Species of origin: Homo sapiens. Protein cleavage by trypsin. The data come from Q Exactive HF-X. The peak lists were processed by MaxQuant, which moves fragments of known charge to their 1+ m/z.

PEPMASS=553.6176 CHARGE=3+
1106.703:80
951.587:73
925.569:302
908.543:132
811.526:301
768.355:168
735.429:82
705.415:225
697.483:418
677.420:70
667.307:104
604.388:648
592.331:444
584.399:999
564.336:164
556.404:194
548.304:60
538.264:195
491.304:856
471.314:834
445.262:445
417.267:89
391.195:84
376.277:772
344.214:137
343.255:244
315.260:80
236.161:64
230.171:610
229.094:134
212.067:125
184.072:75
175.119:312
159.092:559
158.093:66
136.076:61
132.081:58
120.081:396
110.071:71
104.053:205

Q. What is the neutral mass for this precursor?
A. 1657.831 Da = 3 × (m/z − 1.00728).

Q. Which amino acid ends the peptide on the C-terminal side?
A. Arginine, symbol R.

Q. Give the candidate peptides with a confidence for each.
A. (+229.16)-NTFLWTEFTDR (prob. 99%)

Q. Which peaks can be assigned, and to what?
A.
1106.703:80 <?>
951.587:73 <?>
925.569:302 <?>
908.543:132 <?>
811.526:301 <?>
768.355:168 <y6>
735.429:82 <?>
705.415:225 <b4>
697.483:418 <?>
677.420:70 <a4>
667.307:104 <y5>
604.388:648 <?>
592.331:444 <b3>
584.399:999 <?>
564.336:164 <a3>
556.404:194 <?>
548.304:60 <?>
538.264:195 <y4>
491.304:856 <?>
471.314:834 <?>
445.262:445 <b2>
417.267:89 <a2>
391.195:84 <y3>
376.277:772 <?>
344.214:137 <b1>
343.255:244 <?>
315.260:80 <?>
236.161:64 <?>
230.171:610 <whole tag>
229.094:134 <?>
212.067:125 <?>
184.072:75 <?>
175.119:312 <y1>
159.092:559 <imm(W)>
158.093:66 <y1-17>
136.076:61 <?>
132.081:58 <?>
120.081:396 <imm(F)>
110.071:71 <?>
104.053:205 <?>

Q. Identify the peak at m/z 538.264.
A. The signal at m/z 538.264 corresponds to y4, namely the last 4 residues (FTDR), charge 1+.

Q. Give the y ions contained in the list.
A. y1, y3, y4, y5 and y6.